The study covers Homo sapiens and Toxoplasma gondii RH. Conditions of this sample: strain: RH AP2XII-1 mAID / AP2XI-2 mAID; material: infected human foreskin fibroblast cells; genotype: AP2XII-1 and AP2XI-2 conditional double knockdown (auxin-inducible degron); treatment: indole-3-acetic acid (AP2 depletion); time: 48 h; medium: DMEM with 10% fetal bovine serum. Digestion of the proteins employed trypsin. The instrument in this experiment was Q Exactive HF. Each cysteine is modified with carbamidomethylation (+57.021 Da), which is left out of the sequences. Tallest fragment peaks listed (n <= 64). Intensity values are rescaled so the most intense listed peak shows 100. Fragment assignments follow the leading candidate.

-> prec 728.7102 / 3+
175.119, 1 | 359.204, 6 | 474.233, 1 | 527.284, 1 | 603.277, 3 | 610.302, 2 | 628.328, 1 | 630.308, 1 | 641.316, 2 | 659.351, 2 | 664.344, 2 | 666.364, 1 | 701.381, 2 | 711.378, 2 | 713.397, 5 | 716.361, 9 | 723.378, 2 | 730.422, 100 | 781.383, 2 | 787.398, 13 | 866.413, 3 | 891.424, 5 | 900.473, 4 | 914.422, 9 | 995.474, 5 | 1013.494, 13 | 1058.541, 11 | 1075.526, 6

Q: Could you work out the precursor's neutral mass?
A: Result 2183.109 Da; calc: (m/z − 1.00728) × 3.

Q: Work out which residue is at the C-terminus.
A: Arginine, R.

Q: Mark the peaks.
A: 175.119: y1 | 359.204: y3 | 474.233: y4 | 603.277: y5 | 716.361: y6 | 787.398: y7 | 900.473: y8 | 1058.541: y10 | 527.284: b6 | 914.422: b10 | 1013.494: b11 | 781.383: b9-H2O | 995.474: b11-H2O

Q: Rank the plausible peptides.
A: SPGSVVNTGDVLGTLALEDPSR
Probability: 0.99

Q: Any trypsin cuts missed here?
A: No site was missed.

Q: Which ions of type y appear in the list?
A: y1, y3, y4, y5, y6, y7, y8 and y10.

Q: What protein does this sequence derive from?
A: Acetyl-CoA carboxylase ACC1 (TGVEG_221320, B9QH60, Toxoplasma gondii), residues 1025 to 1046 (shared; other genes: 1).

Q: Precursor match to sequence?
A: Since the calculated m/z is 728.7096, the error works out to +0.8 ppm.